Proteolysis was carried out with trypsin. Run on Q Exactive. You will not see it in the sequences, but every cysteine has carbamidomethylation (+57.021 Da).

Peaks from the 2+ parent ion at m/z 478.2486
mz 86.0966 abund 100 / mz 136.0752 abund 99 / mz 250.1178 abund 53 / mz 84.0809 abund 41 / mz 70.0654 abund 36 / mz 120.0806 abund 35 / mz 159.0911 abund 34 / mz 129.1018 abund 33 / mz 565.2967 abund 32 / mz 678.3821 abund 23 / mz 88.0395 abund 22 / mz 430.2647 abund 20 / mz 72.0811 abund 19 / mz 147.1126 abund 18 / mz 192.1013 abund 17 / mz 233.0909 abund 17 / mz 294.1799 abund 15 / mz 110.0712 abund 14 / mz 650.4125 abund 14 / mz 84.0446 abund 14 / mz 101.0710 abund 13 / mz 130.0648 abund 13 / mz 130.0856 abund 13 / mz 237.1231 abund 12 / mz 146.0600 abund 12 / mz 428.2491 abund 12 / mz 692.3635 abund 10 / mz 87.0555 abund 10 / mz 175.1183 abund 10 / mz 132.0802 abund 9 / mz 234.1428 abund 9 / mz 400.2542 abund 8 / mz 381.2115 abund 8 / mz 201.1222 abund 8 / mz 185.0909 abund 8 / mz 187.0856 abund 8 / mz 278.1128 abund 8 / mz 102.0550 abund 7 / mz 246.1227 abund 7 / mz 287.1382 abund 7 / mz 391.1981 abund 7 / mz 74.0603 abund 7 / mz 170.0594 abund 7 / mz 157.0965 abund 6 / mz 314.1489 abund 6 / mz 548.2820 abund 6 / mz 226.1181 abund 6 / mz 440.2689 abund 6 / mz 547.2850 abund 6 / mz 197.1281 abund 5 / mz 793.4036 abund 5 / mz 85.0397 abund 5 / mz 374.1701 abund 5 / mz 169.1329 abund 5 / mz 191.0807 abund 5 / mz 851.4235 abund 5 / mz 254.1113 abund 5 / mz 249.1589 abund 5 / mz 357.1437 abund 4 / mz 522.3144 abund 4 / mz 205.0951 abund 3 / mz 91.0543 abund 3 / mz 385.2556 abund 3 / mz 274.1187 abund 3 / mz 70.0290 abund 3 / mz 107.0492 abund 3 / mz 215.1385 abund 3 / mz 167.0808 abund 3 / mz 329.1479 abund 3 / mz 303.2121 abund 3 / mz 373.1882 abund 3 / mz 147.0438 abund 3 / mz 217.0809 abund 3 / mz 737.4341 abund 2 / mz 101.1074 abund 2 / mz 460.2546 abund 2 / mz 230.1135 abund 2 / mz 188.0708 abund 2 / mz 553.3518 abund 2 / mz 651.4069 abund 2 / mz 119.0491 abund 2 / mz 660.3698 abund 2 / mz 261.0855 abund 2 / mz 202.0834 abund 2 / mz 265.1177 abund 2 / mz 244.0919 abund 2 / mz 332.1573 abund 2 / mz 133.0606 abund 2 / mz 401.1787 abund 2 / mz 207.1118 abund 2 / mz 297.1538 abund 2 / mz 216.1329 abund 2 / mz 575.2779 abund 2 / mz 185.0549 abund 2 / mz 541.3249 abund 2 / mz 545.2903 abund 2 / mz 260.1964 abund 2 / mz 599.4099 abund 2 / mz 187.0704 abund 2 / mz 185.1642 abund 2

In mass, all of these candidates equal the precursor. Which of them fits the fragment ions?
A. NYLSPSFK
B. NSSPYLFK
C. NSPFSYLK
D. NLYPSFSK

(A)
A count of matched b and y ions gives 8 for A, 3 for B, 3 for C and 6 for D.

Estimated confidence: confident
What each peak is:
* 147.1126 = y1
* 294.1799 = y2
* 381.2115 = y3
* 565.2967 = y5
* 678.3821 = y6
* 278.1128 = b2
* 391.1981 = b3
* 575.2779 = b5
* 129.1018 = y1-H2O
* 130.0856 = y1-NH3
* 460.2546 = y4-H2O
* 547.2850 = y5-H2O
* 660.3698 = y6-H2O
* 261.0855 = b2-NH3
* 373.1882 = b3-H2O
* 374.1701 = b3-NH3
* 87.0555 = a1
* 250.1178 = a2
* 157.0965 = internal-SP-CO
* 167.0808 = internal-SP-H2O
* 185.0909 = internal-SP
* 201.1222 = internal-LS
* 314.1489 = internal-PSF-H2O
* 332.1573 = internal-PSF
* 70.0654 = imm(P)
* 84.0809 = imm(K-NH3)
* 86.0966 = imm(L/I)
* 101.1074 = imm(K)
* 120.0806 = imm(F)
* 136.0752 = imm(Y)